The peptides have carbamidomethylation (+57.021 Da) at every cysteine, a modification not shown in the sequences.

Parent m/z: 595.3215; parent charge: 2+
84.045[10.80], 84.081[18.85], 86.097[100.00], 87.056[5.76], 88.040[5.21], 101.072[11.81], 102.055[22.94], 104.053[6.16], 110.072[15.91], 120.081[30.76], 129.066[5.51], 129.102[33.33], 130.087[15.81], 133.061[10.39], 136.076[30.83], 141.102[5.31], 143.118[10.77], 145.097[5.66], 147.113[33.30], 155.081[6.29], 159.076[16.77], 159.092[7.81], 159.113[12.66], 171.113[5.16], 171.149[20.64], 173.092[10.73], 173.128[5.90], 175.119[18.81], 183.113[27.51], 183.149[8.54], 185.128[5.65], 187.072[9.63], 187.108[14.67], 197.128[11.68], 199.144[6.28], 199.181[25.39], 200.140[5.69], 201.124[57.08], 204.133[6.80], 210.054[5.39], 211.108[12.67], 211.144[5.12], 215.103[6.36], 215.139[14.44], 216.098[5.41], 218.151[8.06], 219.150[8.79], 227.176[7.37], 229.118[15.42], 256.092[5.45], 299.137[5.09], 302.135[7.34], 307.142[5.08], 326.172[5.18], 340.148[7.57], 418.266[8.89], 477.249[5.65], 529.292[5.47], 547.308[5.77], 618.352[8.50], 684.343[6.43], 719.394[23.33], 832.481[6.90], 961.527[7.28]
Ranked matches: {"EVEITAESLAK": "very high"}
Elemental formula: C51H88N12O20
Precursor error: +3.9 ppm
Intensity explained: 48%
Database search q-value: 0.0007
Protein: WD_REPEATS_REGION domain-containing protein (swd-2.2, Q18403)
Position in protein: 5-15
Species: Caenorhabditis elegans
Order taken from the database: E1-V2, S8-L9
Labelled peaks:
immonium E-H2O 84.05
immonium K-NH3 84.08
immonium L/I 86.10
a1 102.06
y1-H2O 129.10
y1-NH3 130.09
y1 147.11
y2-H2O 200.14
a2 201.12
b2-H2O 211.11
y2 218.15
b2 229.12
internal TAE 302.14
b3-H2O 340.15
y4 418.27
y5-H2O 529.29
y5 547.31
y6 618.35
y7 719.39
y8 832.48
y9 961.53

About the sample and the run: The study covers Caenorhabditis elegans and Homo sapiens. Digestion protease: trypsin. Acquisition: HCD on Q Exactive HF.